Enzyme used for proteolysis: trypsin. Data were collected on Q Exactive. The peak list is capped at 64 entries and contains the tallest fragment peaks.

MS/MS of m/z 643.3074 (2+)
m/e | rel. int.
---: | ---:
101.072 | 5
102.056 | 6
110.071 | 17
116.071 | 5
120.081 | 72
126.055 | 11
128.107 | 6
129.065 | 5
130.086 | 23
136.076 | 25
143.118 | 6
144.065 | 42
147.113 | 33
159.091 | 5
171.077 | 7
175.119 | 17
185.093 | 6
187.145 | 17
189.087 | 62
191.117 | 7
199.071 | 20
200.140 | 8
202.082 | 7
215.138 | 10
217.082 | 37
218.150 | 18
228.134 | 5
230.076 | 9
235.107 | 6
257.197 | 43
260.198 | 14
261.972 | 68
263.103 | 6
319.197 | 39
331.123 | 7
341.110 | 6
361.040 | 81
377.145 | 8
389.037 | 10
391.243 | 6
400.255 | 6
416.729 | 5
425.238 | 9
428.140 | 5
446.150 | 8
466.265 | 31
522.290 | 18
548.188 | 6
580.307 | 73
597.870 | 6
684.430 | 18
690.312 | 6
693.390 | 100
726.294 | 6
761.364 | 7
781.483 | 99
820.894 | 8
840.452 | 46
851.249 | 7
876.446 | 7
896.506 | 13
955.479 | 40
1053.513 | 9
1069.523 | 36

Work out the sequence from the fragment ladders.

A neutral mass of 1284.600 Da follows from the precursor at m/z 643.3074 with charge 2+.

y ladder, starting at 19.018 for water plus a proton, read from the C-terminus:
y1 147.113: +128.095 = K
y2 218.150: +71.037 = A
y3 319.197: +101.047 = T
y4 466.265: +147.068 = F
y5 580.307: +114.042 = N
y6 693.390: +113.083 = L/I
y7 840.452: +147.062 = F
y8 955.479: +115.027 = D
y9 1069.523: +114.044 = N
The gap from the last y ion to the whole peptide (MH+) is 216.08, which corresponds to a gap that fits D + T, or E + S (order open)

b ladder, read from the N-terminal end, beginning with a proton (1.007):
b2 217.082: +216.075 = a gap that fits D + T, or E + S (order open)
b3 331.123: +114.041 = N
b4 446.150: +115.027 = D

What the steps support is (216.075 Da)NDFLNFTAK; they leave the rest open. Mass does not tell L from I, so L stands for either.

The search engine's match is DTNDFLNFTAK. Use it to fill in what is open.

216.075 = DT (calculated 216.075)
Whole peptide: calculated 1284.599 Da, measured 1284.600.

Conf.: confident, 99%
Peak assignments:
mz,ion
693.390,y6
580.307,y5
120.081,immonium F
189.087,a2
840.452,y7
955.479,y8
319.197,y3
217.082,b2
1069.523,y9
147.113,y1
466.265,y4
130.086,y1-NH3
199.071,b2-H2O
218.150,y2
230.076,internal ND
377.145,internal NDF
200.140,y2-H2O
446.150,b4
202.082,internal ND-CO
331.123,b3
235.107,internal DF-CO
263.103,internal DF
228.134,internal LN
428.140,b4-H2O